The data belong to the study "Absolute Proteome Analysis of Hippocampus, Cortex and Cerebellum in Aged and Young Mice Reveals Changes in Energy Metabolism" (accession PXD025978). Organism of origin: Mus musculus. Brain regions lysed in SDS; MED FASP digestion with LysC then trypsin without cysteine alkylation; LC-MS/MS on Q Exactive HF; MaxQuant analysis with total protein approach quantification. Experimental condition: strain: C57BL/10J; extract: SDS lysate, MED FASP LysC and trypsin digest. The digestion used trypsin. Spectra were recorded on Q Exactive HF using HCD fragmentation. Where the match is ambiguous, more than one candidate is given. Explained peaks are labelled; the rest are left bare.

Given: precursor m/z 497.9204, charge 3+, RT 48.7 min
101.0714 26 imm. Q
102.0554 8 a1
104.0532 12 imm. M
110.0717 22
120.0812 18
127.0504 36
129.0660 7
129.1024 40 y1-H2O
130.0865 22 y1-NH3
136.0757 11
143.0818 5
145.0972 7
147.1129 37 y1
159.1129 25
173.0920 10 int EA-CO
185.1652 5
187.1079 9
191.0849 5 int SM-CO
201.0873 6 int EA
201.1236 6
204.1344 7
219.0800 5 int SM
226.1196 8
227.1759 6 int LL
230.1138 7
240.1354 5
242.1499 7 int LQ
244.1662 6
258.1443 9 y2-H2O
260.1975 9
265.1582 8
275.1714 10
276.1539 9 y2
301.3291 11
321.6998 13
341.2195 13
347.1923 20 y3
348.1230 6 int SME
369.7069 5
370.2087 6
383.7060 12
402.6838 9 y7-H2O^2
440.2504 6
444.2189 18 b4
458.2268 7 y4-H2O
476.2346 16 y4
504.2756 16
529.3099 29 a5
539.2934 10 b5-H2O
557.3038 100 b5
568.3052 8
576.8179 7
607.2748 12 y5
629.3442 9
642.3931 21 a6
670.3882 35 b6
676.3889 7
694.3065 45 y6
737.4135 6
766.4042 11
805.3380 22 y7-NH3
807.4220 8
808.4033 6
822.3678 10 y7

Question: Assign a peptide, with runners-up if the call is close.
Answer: {"ERTGLLQSMEAEK": "99%"}

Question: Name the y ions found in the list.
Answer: y1, y2, y3, y4, y5, y6 and y7.

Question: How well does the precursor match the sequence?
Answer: Theory gives m/z 497.9206; the error is then -0.3 ppm.

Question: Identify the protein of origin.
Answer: Calcium-binding and coiled-coil domain-containing protein 1 (Calcoco1, Q8CGU1), residues 411 to 423.

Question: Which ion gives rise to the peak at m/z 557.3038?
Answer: Peak m/z 557.3038 -> b5: the first 5 residues (ERTGL), charge 1+.